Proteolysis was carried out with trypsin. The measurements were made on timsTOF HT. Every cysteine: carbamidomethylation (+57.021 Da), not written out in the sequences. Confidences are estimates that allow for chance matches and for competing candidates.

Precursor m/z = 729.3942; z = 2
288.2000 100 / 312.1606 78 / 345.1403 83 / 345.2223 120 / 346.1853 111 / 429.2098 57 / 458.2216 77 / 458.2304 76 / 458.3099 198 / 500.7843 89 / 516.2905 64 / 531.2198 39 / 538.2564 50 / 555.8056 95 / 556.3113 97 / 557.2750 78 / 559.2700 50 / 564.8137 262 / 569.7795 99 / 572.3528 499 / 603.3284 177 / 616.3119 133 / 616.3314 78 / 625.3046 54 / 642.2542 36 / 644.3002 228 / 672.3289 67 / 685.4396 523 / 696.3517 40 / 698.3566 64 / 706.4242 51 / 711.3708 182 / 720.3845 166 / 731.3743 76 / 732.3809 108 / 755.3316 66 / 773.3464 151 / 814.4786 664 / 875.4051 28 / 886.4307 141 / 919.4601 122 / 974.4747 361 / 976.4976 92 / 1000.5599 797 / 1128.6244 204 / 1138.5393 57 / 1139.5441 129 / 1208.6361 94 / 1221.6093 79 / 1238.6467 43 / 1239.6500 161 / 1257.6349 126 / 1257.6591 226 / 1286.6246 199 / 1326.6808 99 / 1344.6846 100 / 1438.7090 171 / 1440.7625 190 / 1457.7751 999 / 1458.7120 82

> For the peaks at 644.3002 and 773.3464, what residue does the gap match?
Here the gap is 129.0462, a match for glutamate (E) with its residue mass of 129.0426.

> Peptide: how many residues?
It contains 12 residues.

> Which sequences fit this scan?
LSEQWELNLGLR
Confidence in the match: 0.99
Close rivals: none in contention

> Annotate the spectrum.
288.2000 [y2], 345.2223 [y3], 458.3099 [y4], 572.3528 [y5], 685.4396 [y6], 814.4786 [y7], 1000.5599 [y8], 500.7843 [y8 2+], 1128.6244 [y9], 564.8137 [y9 2+], 1257.6591 [y10], 1344.6846 [y11], 458.2216 [b4], 644.3002 [b5], 773.3464 [b6], 886.4307 [b7], 555.8056 [y9-H2O 2+], 1239.6500 [y10-H2O], 1326.6808 [y11-H2O], 312.1606 [b3-H2O], 755.3316 [b6-H2O], 616.3119 [a5], 720.3845 [parent-H2O 2+], 1457.7751 [parent], 345.1403 [internal SEQ], 531.2198 [internal SEQW], 557.2750 [internal QWEL], 556.3113 [y9-H2O 2+ 13C]

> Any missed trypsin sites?
None were missed.

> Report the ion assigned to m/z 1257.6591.
The ion at m/z 1257.6591 is y10, corresponding to the last 10 residues (EQWELNLGLR), charge 1+.

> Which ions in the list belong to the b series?
b4, b5, b6 and b7.

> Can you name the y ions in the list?
y2, y3, y4, y5, y6, y7, y8, y9, y10 and y11.